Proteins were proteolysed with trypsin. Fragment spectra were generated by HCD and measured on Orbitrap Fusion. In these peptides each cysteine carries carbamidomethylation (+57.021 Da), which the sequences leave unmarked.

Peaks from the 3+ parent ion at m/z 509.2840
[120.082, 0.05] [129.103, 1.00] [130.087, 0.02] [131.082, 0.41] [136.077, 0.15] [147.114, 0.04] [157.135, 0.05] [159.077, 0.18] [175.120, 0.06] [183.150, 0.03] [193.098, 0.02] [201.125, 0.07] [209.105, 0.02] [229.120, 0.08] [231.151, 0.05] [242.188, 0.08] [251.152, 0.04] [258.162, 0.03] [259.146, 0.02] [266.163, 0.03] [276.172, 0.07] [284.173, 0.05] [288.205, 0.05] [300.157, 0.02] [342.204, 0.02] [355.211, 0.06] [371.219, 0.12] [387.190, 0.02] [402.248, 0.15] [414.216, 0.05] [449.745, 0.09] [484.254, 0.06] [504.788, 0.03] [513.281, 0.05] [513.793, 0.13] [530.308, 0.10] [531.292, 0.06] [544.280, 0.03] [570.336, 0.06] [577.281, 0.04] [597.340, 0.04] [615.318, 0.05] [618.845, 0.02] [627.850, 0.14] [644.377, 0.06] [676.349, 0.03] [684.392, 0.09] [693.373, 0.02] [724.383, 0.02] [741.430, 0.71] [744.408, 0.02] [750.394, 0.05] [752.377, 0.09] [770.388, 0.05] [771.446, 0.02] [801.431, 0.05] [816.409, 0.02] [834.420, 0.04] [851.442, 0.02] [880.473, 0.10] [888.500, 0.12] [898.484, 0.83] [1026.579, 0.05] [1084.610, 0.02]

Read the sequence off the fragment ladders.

Precursor m/z 509.2840, charge 3+, neutral mass 1524.830 Da.

y-ion ladder, read starting at the C-terminus, from H2O plus a proton (19.018):
y1 147.114: +128.096 = K
y2 284.173: +137.059 = H
y3 355.211: +71.038 = A
y4 484.254: +129.043 = E
y5 597.340: +113.086 = L/I
y6 744.408: +147.068 = F
y7 801.431: +57.023 = G
y8 898.484: +97.053 = P
y9 1026.579: +128.095 = K
Step from the last y ion to MH+: 499.26 = a gap of unknown composition

b ladder, read from the N-terminal end, beginning with a proton (1.007):
b2 159.077: +158.070 = a gap that may be A + S, or G + T (this step gives no order)
b4 387.190: +228.113 = a gap that may be D + L/I, or E + V, or M + P (this step gives no order)

Joining the ladders at b 387.190 and y 1026.579: 113.08 = L/I

What the steps support is [158.070 Da][228.113 Da]LKPGFLEAHK; they leave the rest open. L is written for L/I.

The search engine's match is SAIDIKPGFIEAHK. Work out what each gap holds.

158.070 = SA (calculated 158.069)
228.113 = ID (calculated 228.111)
Its calculated mass is 1524.830 Da, and the precursor gives 1524.830.

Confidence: 0.99
Annotated peaks: y1 147.114, y2 284.173, y3 355.211, y4 484.254, y5 597.340, y6 744.408, y7 801.431, y8 898.484, y8++ 449.745, y9 1026.579, y9++ 513.793, y10++ 570.336, y11++ 627.850, y12++ 684.392, b2 159.077, b4 387.190, y1-H2O 129.103, y1-NH3 130.087, y2-H2O 266.163, y8-H2O 880.473, y9-H2O++ 504.788, y11-H2O++ 618.845, a2 131.082, int ID-CO 201.125, int AH 209.105, int ID 229.120, int IK 242.188, int AID 300.157, int IDI 342.204, int PGFIE 544.280, int PGFIEA 615.318, immonium F 120.082